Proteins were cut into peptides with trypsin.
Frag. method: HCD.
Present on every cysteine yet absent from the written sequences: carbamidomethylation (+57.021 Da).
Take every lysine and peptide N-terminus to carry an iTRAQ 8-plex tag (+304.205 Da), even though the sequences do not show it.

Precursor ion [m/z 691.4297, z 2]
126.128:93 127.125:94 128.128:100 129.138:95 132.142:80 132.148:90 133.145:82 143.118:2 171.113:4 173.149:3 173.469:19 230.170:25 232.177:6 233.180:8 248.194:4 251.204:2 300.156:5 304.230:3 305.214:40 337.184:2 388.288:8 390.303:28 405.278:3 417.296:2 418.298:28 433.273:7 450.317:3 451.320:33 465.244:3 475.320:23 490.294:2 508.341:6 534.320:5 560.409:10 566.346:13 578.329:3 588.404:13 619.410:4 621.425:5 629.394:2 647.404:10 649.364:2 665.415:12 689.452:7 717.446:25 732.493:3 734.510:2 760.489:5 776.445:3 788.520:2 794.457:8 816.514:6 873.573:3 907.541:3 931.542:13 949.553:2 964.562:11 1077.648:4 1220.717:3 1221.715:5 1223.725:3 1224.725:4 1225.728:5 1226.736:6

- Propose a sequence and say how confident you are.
  IGLEVDK (prob. 0.99)

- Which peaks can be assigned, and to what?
  GLE internal = 300.156, cleaved tag = 305.214, a1 = 390.303, b1 = 418.298, y1 = 451.320, b2 = 475.320, a3 = 560.409, y2 = 566.346, b3 = 588.404, y3-H2O = 647.404, y3 = 665.415, a4 = 689.452, b4 = 717.446, y4-H2O = 776.445, a5 = 788.520, y4 = 794.457, b5 = 816.514, y5 = 907.541, b6 = 931.542, y6 = 964.562
Probable second peptide in the scan: QTLILGK, 2+, precursor 690.96. Ions: y2 = 508.341, b2 = 534.320, y3 = 621.425, y4 = 734.510, b4 = 760.489, b5 = 873.573